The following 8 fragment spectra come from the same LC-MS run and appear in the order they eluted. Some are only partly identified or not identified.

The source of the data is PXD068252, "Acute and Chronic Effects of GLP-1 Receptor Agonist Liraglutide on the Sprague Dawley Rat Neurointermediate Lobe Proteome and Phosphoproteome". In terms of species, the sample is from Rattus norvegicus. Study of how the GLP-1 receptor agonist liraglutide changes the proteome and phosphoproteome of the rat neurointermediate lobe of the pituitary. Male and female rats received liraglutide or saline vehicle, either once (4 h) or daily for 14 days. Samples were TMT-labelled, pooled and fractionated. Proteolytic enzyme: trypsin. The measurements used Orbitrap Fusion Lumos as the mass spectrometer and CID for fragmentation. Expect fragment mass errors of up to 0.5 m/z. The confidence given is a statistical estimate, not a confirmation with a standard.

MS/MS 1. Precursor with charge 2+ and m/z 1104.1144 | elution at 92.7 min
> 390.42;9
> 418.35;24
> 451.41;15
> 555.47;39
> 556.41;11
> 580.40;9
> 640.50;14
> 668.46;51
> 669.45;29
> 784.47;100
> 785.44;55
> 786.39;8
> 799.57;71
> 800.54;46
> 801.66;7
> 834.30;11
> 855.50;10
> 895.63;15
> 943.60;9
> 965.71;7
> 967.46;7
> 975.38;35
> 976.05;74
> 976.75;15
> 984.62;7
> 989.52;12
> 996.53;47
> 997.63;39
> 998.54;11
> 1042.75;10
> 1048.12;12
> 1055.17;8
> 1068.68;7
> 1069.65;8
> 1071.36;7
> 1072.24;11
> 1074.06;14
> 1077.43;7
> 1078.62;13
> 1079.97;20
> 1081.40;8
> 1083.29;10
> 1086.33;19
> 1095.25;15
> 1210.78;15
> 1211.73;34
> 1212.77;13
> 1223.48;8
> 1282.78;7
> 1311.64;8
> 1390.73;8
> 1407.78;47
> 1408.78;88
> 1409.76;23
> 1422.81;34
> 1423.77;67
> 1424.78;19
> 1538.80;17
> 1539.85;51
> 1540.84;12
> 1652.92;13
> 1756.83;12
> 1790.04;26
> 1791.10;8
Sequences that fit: {"(tmtpro)-IHIMPSLN(deam)PDGFEK(tmtpro)": "70%", "(tmtpro)-IHIMPSLNPDGFEK(tmtpro) isolated at M+1": "15%"}
Either deamidation, or the instrument picked a heavier isotope.
Observed mass: 2206.214 Da
Ions assigned, assuming the first:
- a1, 390.42
- b1, 418.35
- y1, 451.41
- b2, 555.47
- b2 isotope, 556.41
- y2, 580.40
- a3, 640.50
- b3, 668.46
- b3 isotope, 669.45
- y4, 784.47
- y4 isotope, 785.44
- b4, 799.57
- b4 isotope, 800.54
- y13++, 895.63
- b6-H2O, 965.71
- y6, 996.53
- a7, 1068.68
- b7-H2O, 1078.62
- parent-H2O++, 1095.25
- b8, 1211.73
- b8 isotope, 1212.77
- y9, 1311.64
- y10-H2O, 1390.73
- y10, 1408.78
- y10 isotope, 1409.76
- b10, 1423.77
- b10 isotope, 1424.78
- y11, 1539.85
- y11 isotope, 1540.84
- y12, 1652.92
- b13, 1756.83
- y13, 1790.04
- y13 isotope, 1791.10

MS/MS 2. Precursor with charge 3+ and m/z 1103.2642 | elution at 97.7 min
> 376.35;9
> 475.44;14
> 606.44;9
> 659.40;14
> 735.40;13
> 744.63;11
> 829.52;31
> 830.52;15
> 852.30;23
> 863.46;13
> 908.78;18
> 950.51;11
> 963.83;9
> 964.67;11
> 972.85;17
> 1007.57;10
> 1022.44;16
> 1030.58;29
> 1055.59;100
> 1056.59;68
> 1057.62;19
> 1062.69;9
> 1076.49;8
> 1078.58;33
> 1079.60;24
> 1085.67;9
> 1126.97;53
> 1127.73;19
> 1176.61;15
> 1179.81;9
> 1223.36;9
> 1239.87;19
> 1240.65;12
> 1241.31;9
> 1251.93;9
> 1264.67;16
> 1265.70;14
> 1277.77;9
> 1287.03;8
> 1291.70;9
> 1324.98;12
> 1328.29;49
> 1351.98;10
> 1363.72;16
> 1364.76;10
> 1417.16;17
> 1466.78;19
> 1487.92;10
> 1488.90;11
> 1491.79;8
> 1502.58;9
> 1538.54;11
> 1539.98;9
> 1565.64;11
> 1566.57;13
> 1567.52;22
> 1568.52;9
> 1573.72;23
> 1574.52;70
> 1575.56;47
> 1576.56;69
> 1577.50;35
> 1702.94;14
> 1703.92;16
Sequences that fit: {"(tmtpro)-AVMEQSGAWVQLSQ(deam)K(tmtpro)PEGINLQER": "55%", "(tmtpro)-AVMEQSGAWVQLSQK(tmtpro)PEGIN(deam)LQER": "20%", "(tmtpro)-AVMEQSGAWVQLSQK(tmtpro)PEGINLQER isolated at M+1": "5%", "(tmtpro)-AVMEQSGAWVQ(deam)LSQK(tmtpro)PEGINLQER": "5%"}
Observed mass: 3306.771 Da
Ions assigned, assuming the first:
- b1, 376.35
- b2, 475.44
- b3, 606.44
- y5, 659.40
- b4, 735.40
- y10++, 744.63
- y7, 829.52
- y7 isotope, 830.52
- b5, 863.46
- b6, 950.51
- b7, 1007.57
- y9, 1055.59
- y9 isotope, 1056.59
- b8, 1078.58
- b8 isotope, 1079.60
- b15++, 1126.97
- y18++, 1179.81
- y19++, 1223.36
- b9, 1264.67
- b9 isotope, 1265.70
- y21++, 1351.98
- b10, 1363.72
- b10 isotope, 1364.76
- y22++, 1417.16
- y23++, 1466.78
- y10, 1487.92
- y10 isotope, 1488.90
- b11, 1491.79
- b23++, 1567.52

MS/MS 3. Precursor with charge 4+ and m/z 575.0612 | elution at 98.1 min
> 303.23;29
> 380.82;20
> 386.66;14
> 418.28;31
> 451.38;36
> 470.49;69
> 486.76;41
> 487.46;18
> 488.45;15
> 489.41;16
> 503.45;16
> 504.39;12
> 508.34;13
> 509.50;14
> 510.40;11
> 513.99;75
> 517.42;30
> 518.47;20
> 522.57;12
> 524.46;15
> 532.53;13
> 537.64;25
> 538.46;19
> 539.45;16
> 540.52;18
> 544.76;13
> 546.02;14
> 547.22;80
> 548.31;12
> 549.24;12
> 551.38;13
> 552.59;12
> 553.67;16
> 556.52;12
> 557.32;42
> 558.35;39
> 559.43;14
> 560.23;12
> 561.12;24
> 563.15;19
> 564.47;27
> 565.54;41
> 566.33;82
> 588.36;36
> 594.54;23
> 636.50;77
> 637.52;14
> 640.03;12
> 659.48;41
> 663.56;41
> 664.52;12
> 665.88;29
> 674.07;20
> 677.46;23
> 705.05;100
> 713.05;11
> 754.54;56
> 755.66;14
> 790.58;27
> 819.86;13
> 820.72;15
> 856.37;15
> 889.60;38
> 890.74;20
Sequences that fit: {"(tmtpro)-LASTLVHLGEYQAAVDGAR + a sodium ion in place of a proton (+21.982 Da) (site open)": "90%"}
Observed mass: 2296.216 Da
Ions assigned:
- y3, 303.23
- y4, 418.28
- y13+++, 470.49
- b2, 489.41
- b7++, 513.99
- y5, 517.42
- y10++, 551.38
- y6, 588.36
- y12++, 636.50
- y7, 659.48
- b4, 677.46
- y13++, 705.05
- y14++, 754.54
- b5, 790.58
- b6, 889.60
- b6 isotope, 890.74

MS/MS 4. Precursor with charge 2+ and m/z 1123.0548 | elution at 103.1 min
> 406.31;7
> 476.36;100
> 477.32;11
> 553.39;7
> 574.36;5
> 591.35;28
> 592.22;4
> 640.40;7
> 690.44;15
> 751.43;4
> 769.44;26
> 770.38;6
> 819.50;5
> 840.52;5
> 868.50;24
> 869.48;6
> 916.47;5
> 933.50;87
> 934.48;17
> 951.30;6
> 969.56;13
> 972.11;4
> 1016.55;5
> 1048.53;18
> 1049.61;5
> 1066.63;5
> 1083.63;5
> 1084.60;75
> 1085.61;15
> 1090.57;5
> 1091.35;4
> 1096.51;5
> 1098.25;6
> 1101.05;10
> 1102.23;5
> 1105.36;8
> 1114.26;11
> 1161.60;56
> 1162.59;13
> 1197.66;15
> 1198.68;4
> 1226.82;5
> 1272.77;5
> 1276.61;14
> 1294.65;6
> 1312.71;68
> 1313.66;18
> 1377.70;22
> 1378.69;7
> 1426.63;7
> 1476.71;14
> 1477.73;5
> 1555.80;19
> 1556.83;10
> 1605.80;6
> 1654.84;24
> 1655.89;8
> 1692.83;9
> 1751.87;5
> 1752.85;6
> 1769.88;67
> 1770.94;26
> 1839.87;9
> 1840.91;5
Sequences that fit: {"(tmtpro)-TFSEVTDLDNEVN(deam)GMLR": "98%"}
Modifications: a TMTpro tag on the N-terminus and deamidation on N13
Molecular formula: C89[13C]7H154N22[15N]2O35S
Monoisotopic mass: 2244.0905 Da
Precursor mass error: +2.0 ppm
Explained intensity: 92%
Observed mass: 2244.095 Da
Order not shown by the fragments: G14-R17
Ions assigned:
- b1, 406.31
- y4, 476.36
- y4 isotope, 477.32
- b2, 553.39
- y5-NH3, 574.36
- y5, 591.35
- y5 isotope, 592.22
- b3, 640.40
- y6, 690.44
- b4-H2O, 751.43
- b4, 769.44
- b4 isotope, 770.38
- y7, 819.50
- a5, 840.52
- b5, 868.50
- b5 isotope, 869.48
- y8-NH3, 916.47
- y8, 933.50
- y8 isotope, 934.48
- b6, 969.56
- y9, 1048.53
- y9 isotope, 1049.61
- b7-H2O, 1066.63
- b7, 1084.60
- b7 isotope, 1085.61
- parent-H2O++, 1114.26
- y10, 1161.60
- y10 isotope, 1162.59
- b8, 1197.66
- b8 isotope, 1198.68
- y11, 1276.61
- b9-H2O, 1294.65
- b9, 1312.71
- b9 isotope, 1313.66
- y12, 1377.70
- y12 isotope, 1378.69
- b10, 1426.63
- y13, 1476.71
- y13 isotope, 1477.73
- b11, 1555.80
- b11 isotope, 1556.83
- y14, 1605.80
- b12, 1654.84
- b12 isotope, 1655.89
- y15, 1692.83
- b13-H2O, 1751.87
- b13, 1769.88
- b13 isotope, 1770.94
- y16, 1839.87
- y16 isotope, 1840.91

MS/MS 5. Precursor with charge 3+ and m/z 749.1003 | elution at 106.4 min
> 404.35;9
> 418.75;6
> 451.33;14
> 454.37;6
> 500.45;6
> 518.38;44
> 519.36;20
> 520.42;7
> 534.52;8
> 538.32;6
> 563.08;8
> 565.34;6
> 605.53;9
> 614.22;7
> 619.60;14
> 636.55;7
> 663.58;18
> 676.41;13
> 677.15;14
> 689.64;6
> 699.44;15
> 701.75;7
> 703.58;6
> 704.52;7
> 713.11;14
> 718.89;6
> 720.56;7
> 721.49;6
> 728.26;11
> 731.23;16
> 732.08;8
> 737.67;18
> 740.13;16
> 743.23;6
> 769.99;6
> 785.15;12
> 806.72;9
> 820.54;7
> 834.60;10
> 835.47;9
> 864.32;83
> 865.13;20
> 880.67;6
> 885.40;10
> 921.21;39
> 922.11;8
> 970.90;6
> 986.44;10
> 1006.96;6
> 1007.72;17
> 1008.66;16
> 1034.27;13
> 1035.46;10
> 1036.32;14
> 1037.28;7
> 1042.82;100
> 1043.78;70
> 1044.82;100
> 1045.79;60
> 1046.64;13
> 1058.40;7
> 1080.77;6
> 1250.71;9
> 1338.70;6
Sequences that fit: {"(tmtpro)-VK(tmtpro)AC(cam)GLNFIDLMVR isolated at M+1": "95%", "(tmtpro)-VK(tmtpro)AC(cam)GLN(deam)FIDLMVR": "5%"}
Either deamidation, or the instrument picked a heavier isotope.
Modifications: a TMTpro tag on the N-terminus, a TMTpro tag on K2 and carbamidomethylation on C4
Molecular formula: C88[13C]14H172N22[15N]4O25S2
Monoisotopic mass: 2243.2779 Da
Explained intensity: 27%
Observed mass: 2244.279 Da (M+1 peak)
Order not shown by the fragments: F8-I9, L11-M12, V13-R14
Ions assigned, assuming the first:
- b1, 404.35
- b2++, 418.75
- b3++, 454.37
- y4, 518.38
- y4 isotope, 519.36
- b4++, 534.52
- b5++, 563.08
- b6++, 619.60
- b7++, 676.41
- b9++, 806.72
- b10++, 864.32
- y13++, 921.21
- b12++, 986.44
- y8, 1007.72

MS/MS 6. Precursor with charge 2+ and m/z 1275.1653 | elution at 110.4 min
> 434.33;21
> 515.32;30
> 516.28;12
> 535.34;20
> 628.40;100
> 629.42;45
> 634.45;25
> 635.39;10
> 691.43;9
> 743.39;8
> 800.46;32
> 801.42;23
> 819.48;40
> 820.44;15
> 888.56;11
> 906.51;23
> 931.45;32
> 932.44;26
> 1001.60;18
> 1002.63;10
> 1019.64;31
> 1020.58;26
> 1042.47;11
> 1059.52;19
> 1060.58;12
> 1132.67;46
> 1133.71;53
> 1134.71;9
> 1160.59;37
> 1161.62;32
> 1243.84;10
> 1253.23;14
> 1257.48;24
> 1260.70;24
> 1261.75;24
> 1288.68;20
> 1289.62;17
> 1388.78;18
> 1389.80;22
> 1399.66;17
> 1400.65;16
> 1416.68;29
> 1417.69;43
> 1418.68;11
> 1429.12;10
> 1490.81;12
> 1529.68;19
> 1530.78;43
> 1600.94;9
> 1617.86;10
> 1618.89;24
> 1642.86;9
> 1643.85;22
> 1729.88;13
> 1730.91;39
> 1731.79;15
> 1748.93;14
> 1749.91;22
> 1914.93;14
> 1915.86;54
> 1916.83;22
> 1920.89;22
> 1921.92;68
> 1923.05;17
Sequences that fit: {"(tmtpro)-ETVGQSLLQQTQMGDIWPGR isolated at M+1": "95%"}
Modifications: a TMTpro tag on the N-terminus
Molecular formula: C104[13C]7H179N29[15N]2O35S
Monoisotopic mass: 2547.3076 Da
Explained intensity: 62%
Observed mass: 2548.316 Da (M+1 peak)
Order not shown by the fragments: W17-R20
Ions assigned:
- b1, 434.33
- y4, 515.32
- y4 isotope, 516.28
- b2, 535.34
- y5, 628.40
- y5 isotope, 629.42
- b3, 634.45
- b3 isotope, 635.39
- b4, 691.43
- y6, 743.39
- y7, 800.46
- b5, 819.48
- b5 isotope, 820.44
- b6-H2O, 888.56
- b6, 906.51
- y8, 931.45
- b7-H2O, 1001.60
- b7, 1019.64
- y9-NH3, 1042.47
- y9, 1059.52
- y9 isotope, 1060.58
- b8, 1132.67
- y10, 1160.59
- y10 isotope, 1161.62
- b9-NH3, 1243.84
- b9, 1260.70
- y11, 1288.68
- y11 isotope, 1289.62
- b10, 1388.78
- y12-NH3, 1399.66
- y12-NH3 isotope, 1400.65
- y12, 1416.68
- y13, 1529.68
- b12-NH3, 1600.94
- b12, 1617.86
- y14, 1642.86
- y15, 1729.88
- b13-H2O, 1730.91
- b13-H2O isotope, 1731.79
- b13, 1748.93
- y17, 1914.93
- b15, 1920.89

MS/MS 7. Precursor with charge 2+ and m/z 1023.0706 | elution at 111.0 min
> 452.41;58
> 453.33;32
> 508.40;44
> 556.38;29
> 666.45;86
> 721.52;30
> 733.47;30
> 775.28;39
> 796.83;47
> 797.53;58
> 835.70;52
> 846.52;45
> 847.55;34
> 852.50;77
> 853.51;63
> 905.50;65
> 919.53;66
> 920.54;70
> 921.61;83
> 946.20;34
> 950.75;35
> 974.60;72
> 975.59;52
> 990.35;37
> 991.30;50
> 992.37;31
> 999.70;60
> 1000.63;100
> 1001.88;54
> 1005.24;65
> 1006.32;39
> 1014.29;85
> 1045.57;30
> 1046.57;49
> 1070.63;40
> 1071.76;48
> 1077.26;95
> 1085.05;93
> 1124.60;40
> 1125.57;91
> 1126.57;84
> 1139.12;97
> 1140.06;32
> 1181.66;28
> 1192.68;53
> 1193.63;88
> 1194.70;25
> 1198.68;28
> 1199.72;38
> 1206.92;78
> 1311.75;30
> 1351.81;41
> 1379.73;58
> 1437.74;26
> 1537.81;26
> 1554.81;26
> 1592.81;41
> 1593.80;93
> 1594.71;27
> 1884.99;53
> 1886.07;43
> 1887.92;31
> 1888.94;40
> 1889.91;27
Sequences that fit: {"(tmtpro)-WNQLQAFWGTGK(tmtpro) isolated at M+1": "95%"}
Modifications: a TMTpro tag on the N-terminus and a TMTpro tag on K12
Molecular formula: C84[13C]14H144N20[15N]4O23
Monoisotopic mass: 2043.1187 Da
Explained intensity: 24%
Observed mass: 2044.127 Da (M+1 peak)
Order not shown by the fragments: W1-Q3, G9-T10
Ions assigned:
- y2, 508.40
- y4, 666.45
- b3, 733.47
- b4, 846.52
- y5, 852.50
- b5, 974.60
- b5 isotope, 975.59
- y6, 999.70
- b6, 1045.57
- y7, 1070.63
- y8-NH3, 1181.66
- b7, 1192.68
- y8, 1198.68
- y9, 1311.75
- b11, 1593.80
- b11 isotope, 1594.71

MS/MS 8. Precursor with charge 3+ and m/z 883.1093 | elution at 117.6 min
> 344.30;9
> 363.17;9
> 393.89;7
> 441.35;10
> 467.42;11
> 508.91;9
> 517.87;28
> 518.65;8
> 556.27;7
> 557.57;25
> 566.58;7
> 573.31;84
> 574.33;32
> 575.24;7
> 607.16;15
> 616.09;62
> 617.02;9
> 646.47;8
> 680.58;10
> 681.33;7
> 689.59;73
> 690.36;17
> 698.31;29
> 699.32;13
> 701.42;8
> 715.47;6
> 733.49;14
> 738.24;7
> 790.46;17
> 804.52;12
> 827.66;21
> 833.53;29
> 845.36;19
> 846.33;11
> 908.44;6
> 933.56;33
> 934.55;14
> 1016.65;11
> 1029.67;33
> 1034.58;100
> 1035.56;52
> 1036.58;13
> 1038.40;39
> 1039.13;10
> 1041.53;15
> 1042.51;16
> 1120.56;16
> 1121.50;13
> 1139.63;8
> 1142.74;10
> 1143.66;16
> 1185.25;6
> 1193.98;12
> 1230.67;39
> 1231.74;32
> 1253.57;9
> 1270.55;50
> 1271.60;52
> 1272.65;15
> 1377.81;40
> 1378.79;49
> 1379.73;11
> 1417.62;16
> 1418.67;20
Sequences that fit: {"(tmtpro)-LDLSAETPVFPGNGDEQPLTEN": "90%"}
Modifications: a TMTpro tag on the N-terminus
Molecular formula: C109[13C]7H180N26[15N]2O42
Monoisotopic mass: 2646.2985 Da
Precursor mass error: +2.8 ppm
Explained intensity: 56%
Observed mass: 2646.306 Da
Order not shown by the fragments: L1-L3, P8-V9, G12-E16, P18-L19, E21-N22
Ions assigned:
- y3, 363.17
- b6++, 467.42
- y5-NH3, 556.27
- y5, 573.31
- y5 isotope, 574.33
- b9++, 616.09
- b3, 646.47
- b10++, 689.59
- y6, 701.42
- b4-H2O, 715.47
- b4, 733.49
- b11++, 738.24
- b5, 804.52
- b6, 933.56
- b6 isotope, 934.55
- b7-H2O, 1016.65
- b7, 1034.58
- b7 isotope, 1035.56
- b17++, 1038.40
- b20++, 1193.98
- b9, 1230.67
- b9 isotope, 1231.74
- y12-NH3, 1253.57
- y12, 1270.55
- b10, 1377.81
- y13, 1417.62